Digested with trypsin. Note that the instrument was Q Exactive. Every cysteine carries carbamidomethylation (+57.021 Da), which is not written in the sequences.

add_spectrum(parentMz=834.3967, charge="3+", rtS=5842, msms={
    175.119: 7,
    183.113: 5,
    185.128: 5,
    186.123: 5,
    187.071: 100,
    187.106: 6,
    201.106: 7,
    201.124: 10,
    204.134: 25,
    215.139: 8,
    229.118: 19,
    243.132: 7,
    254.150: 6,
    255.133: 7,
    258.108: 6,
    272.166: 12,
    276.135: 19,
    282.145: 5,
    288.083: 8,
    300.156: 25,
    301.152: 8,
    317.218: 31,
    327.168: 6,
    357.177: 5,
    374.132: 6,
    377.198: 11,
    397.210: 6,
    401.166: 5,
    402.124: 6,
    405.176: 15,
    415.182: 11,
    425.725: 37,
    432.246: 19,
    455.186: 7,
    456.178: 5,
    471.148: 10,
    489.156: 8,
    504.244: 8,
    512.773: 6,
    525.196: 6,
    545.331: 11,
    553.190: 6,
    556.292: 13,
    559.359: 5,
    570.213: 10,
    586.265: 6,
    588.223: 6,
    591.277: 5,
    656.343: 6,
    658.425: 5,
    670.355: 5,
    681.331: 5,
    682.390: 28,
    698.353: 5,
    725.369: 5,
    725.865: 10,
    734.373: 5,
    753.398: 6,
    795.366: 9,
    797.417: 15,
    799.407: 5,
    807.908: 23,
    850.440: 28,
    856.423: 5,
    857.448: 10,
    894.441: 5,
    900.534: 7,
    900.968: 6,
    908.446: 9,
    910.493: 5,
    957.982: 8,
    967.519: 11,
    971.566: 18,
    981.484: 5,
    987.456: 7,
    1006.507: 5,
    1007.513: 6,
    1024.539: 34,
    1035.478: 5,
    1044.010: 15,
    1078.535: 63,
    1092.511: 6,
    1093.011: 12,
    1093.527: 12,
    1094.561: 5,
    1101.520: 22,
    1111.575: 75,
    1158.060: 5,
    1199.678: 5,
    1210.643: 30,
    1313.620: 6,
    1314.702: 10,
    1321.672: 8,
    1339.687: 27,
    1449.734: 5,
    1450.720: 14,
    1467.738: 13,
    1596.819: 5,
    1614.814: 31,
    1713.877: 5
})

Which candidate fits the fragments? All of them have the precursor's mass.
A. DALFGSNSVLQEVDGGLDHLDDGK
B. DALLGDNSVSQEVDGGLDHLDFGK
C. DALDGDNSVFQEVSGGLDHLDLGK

C. Matching b and y ions: 7 for A, 5 for B and 30 for C.

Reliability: 99%
Ions assigned: internal-AL 185.128, y2-H2O 186.123, b2 187.071, y2-NH3 187.106, internal-LD-CO 201.124, y2 204.134, internal-LD 229.118, internal-QE 258.108, internal-FQ 276.135, b3-H2O 282.145, internal-DGD 288.083, b3 300.156, internal-NSV 301.152, y3 317.218, internal-QEV 357.177, internal-GDNS 374.132, internal-LDGD 401.166, internal-DGDN 402.124, internal-FQE 405.176, b4 415.182, y4 432.246, internal-VFQE 504.244, y10²⁺ 512.773, y5 545.331, y11²⁺ 556.292, y13²⁺ 670.355, y6 682.390, y14-H2O²⁺ 725.369, y14-NH3²⁺ 725.865, y14²⁺ 734.373, y7 797.417, y15-NH3²⁺ 799.407, y15²⁺ 807.908, y16²⁺ 857.448, y17²⁺ 900.968, y8 910.493, y18²⁺ 957.982, y9 967.519, y10-NH3 1007.513, y10 1024.539, b20²⁺ 1035.478, y20²⁺ 1044.010, y21-H2O²⁺ 1092.511, y21-NH3²⁺ 1093.011, y11-NH3 1094.561, y21²⁺ 1101.520, y11 1111.575, y22²⁺ 1158.060, y12 1210.643, y13-H2O 1321.672, y13 1339.687, y14-H2O 1449.734, y14-NH3 1450.720, y14 1467.738, y15-H2O 1596.819, y15 1614.814, y16 1713.877